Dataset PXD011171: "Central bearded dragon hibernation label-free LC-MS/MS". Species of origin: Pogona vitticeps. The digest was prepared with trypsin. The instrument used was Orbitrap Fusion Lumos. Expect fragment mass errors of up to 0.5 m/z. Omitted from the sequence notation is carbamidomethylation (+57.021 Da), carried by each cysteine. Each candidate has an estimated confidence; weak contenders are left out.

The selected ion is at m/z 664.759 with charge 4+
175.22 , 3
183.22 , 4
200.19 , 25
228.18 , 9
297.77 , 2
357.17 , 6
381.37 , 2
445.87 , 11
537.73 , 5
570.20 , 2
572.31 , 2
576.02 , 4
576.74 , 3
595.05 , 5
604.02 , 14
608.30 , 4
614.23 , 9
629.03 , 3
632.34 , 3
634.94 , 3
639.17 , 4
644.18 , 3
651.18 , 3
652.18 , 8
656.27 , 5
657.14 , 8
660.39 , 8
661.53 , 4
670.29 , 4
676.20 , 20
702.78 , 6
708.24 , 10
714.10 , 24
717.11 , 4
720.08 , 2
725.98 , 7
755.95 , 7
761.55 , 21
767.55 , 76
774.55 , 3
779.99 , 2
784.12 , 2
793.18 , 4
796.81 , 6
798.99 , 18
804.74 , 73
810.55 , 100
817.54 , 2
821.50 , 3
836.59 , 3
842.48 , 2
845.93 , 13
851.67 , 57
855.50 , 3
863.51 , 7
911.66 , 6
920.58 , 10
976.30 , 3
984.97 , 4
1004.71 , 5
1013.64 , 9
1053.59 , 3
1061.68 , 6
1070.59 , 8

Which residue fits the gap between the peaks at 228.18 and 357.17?
It works out to 128.99, which fits glutamate (E) (residue mass 129.04).

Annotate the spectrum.
175.22 is y1, 445.87 is y6++, 863.51 is y13++, 920.58 is y14++, 984.97 is y15++, 1013.64 is y16++, 676.20 is y16+++, 1070.59 is y17++, 714.10 is y17+++, 767.55 is y18+++, 810.55 is y19+++, 228.18 is b2, 357.17 is b3, 200.19 is a2, 604.02 is b10++ or y9++, 614.23 is b5-NH3 or y14+++, 761.55 is y5 or y18-H2O+++

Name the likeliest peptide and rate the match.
{"NLECNGENDCEDNSDERNCRR": "99%"}

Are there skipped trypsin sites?
Missed after R17 and R20; count 2.

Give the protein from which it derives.
Complement component C6 (C6, A0ABM5FU14), residues 156 to 176.

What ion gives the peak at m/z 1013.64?
m/z 1013.64 represents y16++, namely the last 16 residues (GENDCEDNSDERNCRR), charge 2+.